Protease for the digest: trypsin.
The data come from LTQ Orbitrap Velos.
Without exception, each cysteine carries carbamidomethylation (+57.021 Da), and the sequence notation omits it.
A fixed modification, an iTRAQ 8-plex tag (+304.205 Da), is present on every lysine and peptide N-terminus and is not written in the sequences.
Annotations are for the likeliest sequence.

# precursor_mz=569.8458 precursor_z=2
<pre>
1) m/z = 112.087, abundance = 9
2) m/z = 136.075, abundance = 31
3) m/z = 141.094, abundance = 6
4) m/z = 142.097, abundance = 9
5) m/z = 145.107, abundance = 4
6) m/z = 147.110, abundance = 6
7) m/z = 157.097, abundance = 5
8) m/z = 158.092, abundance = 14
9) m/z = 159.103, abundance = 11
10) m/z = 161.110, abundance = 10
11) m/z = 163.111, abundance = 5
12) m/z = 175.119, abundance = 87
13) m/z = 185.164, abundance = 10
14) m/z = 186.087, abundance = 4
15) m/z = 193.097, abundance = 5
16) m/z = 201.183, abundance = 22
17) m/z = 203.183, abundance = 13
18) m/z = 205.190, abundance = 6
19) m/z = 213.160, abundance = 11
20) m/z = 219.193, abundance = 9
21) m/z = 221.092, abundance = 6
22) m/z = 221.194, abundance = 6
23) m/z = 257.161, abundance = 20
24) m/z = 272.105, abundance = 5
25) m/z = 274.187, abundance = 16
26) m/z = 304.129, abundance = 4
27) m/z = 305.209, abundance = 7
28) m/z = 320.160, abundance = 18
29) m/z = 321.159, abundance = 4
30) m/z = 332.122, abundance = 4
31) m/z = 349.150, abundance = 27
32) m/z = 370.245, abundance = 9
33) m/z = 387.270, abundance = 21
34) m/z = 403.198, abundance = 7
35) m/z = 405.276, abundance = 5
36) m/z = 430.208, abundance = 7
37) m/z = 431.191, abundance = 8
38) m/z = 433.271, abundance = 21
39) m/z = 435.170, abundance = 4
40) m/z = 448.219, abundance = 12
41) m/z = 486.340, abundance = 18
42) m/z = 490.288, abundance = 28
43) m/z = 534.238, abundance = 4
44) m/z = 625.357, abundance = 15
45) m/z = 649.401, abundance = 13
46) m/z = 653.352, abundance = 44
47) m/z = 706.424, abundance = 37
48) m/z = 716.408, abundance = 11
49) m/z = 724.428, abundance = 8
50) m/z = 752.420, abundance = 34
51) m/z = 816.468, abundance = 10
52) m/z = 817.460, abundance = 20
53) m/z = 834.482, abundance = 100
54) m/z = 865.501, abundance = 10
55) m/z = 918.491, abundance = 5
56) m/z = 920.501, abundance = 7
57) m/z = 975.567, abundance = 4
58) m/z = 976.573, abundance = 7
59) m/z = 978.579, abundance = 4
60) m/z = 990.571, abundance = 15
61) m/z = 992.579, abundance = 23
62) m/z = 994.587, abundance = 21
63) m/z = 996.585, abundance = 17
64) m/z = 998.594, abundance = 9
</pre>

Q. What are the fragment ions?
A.
175.119	y1
274.187	y2
387.270	y3
486.340	y4
649.401	y5
706.424	y6
433.271	b1
490.288	b2
653.352	b3
752.420	b4
865.501	b5
158.092	y1-NH3
257.161	y2-NH3
370.245	y3-NH3
405.276	a1
625.357	a3
724.428	a4
185.164	internal VI-CO
193.097	internal GY-CO
213.160	internal VI
221.092	internal GY
320.160	internal GYV
112.087	imm R-NH3
136.075	imm Y
305.209	intact tag

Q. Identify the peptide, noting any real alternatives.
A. QGYVIVR, probability 0.99

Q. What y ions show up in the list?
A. y1, y2, y3, y4, y5 and y6.

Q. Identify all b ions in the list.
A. b1, b2, b3, b4 and b5.